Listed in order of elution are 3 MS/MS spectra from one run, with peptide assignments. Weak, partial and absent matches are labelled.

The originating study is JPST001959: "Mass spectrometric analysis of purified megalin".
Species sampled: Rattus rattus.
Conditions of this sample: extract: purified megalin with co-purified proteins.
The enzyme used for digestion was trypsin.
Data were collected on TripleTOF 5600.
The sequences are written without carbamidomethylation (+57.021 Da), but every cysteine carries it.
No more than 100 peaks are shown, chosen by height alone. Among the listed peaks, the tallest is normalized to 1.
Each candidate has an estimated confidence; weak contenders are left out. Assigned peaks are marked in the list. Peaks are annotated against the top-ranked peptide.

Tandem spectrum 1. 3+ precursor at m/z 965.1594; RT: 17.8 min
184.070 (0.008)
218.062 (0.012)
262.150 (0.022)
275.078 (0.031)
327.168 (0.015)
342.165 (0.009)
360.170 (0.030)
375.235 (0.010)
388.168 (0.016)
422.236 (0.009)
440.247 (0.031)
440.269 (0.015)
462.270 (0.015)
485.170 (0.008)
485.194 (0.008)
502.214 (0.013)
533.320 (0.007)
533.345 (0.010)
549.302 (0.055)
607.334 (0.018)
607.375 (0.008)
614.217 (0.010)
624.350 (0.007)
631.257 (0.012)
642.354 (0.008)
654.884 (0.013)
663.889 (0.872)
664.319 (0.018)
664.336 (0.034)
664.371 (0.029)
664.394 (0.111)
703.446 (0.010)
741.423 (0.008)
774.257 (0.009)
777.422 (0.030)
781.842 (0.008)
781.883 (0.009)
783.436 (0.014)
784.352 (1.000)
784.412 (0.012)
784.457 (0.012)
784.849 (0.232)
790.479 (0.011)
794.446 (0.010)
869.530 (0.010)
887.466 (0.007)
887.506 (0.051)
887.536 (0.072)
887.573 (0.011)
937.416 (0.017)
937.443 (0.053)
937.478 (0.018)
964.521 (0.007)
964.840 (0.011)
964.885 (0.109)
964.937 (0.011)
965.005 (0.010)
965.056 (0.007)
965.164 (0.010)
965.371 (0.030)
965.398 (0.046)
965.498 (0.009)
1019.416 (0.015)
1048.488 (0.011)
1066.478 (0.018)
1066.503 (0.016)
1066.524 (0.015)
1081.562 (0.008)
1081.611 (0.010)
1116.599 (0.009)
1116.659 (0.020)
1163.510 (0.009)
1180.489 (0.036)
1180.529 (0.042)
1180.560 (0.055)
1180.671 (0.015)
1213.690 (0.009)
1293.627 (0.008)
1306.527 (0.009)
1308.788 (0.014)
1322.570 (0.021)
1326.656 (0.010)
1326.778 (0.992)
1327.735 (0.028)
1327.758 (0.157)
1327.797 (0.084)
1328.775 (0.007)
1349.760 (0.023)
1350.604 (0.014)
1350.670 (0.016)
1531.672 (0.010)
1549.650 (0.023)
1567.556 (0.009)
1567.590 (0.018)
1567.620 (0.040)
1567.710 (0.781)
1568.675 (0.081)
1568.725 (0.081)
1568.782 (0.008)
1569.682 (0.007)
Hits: no reliable match

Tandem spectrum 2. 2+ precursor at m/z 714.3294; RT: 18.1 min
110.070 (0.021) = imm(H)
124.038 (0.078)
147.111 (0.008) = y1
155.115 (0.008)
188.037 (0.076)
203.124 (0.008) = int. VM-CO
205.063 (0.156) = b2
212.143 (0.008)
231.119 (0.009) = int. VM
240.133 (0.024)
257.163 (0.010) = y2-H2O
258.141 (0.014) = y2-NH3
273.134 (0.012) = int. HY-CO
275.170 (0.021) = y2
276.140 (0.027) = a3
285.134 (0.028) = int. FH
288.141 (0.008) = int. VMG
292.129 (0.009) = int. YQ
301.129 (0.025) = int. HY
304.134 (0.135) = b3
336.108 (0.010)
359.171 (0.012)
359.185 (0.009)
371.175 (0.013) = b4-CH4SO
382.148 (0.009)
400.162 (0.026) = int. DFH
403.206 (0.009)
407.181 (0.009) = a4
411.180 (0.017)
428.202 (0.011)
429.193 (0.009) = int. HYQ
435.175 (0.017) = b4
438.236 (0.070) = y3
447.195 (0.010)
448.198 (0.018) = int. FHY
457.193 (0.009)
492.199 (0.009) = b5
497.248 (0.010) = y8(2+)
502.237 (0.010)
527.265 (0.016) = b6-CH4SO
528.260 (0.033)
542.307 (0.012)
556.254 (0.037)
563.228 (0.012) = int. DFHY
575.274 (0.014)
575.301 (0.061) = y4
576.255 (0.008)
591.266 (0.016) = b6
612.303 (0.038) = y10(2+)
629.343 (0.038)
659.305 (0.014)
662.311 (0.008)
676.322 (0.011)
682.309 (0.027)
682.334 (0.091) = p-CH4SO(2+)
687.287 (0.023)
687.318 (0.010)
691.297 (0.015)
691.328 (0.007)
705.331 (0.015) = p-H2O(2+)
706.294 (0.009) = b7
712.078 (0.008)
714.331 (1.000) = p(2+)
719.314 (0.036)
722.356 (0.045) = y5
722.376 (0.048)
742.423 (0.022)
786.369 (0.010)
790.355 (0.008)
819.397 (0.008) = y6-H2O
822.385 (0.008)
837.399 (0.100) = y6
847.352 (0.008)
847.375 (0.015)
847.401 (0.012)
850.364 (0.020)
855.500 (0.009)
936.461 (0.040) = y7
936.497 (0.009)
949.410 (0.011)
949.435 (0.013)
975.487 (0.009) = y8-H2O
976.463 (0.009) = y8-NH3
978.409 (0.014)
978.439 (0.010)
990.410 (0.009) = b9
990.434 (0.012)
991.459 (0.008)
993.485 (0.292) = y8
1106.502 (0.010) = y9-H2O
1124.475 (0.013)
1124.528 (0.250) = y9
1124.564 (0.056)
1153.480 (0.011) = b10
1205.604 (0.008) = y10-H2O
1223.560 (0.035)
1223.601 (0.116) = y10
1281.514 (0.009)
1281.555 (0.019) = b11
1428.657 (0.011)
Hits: {"GM[Oxidation]VMGVDFHYQK": "99%"}

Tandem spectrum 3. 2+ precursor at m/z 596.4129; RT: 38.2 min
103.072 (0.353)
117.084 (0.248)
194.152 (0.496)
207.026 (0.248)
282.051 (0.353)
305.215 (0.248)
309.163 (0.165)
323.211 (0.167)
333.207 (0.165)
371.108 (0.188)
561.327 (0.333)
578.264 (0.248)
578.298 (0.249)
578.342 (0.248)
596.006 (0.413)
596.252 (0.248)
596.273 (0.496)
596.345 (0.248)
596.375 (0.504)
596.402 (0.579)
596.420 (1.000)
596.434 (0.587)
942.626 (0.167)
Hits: none found